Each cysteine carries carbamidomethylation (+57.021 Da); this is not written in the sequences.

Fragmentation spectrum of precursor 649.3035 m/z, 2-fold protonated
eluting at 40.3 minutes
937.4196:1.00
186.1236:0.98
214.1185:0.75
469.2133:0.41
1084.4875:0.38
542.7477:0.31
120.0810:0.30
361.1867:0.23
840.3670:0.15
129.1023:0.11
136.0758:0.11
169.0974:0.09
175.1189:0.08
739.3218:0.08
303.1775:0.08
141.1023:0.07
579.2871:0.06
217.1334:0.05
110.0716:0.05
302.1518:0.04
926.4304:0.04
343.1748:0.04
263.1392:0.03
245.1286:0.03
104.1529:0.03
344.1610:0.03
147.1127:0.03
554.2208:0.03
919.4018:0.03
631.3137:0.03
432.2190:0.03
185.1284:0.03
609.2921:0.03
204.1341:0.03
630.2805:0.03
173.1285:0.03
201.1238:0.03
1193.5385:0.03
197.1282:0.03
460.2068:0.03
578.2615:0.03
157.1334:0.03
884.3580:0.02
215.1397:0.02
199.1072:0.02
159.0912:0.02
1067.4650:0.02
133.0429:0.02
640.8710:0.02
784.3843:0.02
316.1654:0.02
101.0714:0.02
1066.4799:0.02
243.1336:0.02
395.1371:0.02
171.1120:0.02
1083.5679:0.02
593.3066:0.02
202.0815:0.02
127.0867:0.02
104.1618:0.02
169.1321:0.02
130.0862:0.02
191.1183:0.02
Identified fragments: 175.1189 y1 +R | 303.1775 y3 +GA | 432.2190 y4 +E | 579.2871 y5 +F | 739.3218 y6 +C | 840.3670 y7 +T | 937.4196 y8 +P | 469.2133 y8^2 | 1084.4875 y9 +F | 542.7477 y9^2 | 214.1185 b2 +NV | 361.1867 b3 +F | 919.4018 y8-18 | 460.2068 y8-18^2 | 1066.4799 y9-18 | 1067.4650 y9-17 | 343.1748 b3-18 | 344.1610 b3-17 | 186.1236 a2 | 171.1120 int(PT-28) | 199.1072 int(PT) | 217.1334 int(FP-28) | 245.1286 int(FP) | 120.0810 Imm-F | 133.0429 Imm-C(cam)
Possible sequences:
1. NVFPTCFEGAR: 0.99
Chemical formula: C57H84N16O17S | Precursor mass error: +0.3 ppm | Backbone bonds with an ion: 8 of 10 | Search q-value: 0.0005 | From protein: Uncharacterized protein (PSYICH_LOCUS6138, A0A9P0CTA2) | Measured neutral mass: 1296.592 Da

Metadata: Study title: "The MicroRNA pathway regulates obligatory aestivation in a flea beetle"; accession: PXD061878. Sample: Psylliodes chrysocephalus. Sample details: material: whole body, adult females (pool of 4). Proteolysis was carried out with trypsin. Instrument: Q Exactive; fragmentation: HCD.